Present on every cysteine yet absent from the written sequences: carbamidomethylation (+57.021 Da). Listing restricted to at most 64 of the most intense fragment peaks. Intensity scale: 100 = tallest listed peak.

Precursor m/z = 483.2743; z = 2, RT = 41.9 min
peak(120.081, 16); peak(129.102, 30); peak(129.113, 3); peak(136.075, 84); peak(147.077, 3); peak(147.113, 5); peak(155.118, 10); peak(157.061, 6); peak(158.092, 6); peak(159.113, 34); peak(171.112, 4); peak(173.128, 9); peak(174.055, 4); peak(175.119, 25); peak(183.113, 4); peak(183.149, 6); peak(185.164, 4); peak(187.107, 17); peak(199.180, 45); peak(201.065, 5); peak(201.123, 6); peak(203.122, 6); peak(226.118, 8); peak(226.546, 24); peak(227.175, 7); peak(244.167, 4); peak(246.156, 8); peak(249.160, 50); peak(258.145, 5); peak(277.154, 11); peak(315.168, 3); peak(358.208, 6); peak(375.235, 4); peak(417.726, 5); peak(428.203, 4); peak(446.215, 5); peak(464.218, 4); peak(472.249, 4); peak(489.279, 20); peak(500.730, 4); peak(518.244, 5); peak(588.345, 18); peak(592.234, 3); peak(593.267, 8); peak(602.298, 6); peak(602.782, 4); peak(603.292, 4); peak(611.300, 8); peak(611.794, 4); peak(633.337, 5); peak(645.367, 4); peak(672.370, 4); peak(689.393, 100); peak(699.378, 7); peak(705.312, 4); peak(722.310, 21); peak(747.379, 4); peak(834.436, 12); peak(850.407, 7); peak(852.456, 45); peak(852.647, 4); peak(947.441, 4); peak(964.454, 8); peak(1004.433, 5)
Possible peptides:
  IYTVNSLR | secure
Mods: none
Monoisotopic mass: 964.5342 Da
Intensity explained: 51%
Protein: ABC-type dipeptide transport system, periplasmic component (Ferpe_1837, H9UEE5)
Location: 540-547
Organism: Fervidobacterium pennivorans
Neutral mass: 964.534 Da
Stretches of unproven order: S6-L7
Marked peaks: 129.113 -> Imm-R, 136.075 -> Imm-Y, 158.092 -> y1-17, 173.128 -> int. TV-28, 175.119 -> y1, 183.113 -> int. TV-18, 201.123 -> int. TV, 249.160 -> a2, 277.154 -> b2, 315.168 -> int. TVN, 358.208 -> y3-17, 375.235 -> y3, 417.726 -> y7-18^2, 472.249 -> y4-17, 489.279 -> y4, 588.345 -> y5, 672.370 -> y6-17, 689.393 -> y6, 852.456 -> y7

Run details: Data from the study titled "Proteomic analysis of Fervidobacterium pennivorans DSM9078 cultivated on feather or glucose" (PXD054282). The sample is from Fervidobacterium pennivorans DSM 9078. Sample details: strain: DSM 9078; genome: CP003260. Peptides were generated by digestion with trypsin. Spectra from Orbitrap Exploris 480.